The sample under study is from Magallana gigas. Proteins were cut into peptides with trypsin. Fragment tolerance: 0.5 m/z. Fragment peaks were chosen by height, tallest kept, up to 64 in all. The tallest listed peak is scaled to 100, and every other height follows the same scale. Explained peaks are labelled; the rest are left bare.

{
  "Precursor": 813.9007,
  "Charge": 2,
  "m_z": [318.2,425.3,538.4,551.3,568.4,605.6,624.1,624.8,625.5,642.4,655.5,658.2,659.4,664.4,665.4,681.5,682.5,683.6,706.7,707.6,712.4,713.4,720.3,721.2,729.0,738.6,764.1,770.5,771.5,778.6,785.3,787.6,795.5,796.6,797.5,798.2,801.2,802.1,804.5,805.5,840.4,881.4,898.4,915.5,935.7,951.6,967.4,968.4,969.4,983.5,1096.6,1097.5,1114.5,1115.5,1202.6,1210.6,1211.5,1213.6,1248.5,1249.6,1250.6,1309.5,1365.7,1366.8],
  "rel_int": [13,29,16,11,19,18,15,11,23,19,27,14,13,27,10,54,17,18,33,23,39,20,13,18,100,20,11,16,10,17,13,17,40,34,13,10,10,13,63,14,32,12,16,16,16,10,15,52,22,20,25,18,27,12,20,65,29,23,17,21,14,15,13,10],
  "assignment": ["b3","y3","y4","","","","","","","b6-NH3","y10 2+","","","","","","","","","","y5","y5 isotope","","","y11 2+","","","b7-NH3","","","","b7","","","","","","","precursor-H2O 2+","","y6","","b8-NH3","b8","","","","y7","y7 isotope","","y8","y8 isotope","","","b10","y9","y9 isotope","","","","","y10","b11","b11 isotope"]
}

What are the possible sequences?
GIFVNQQQC[Propionamide]LYDK, 90%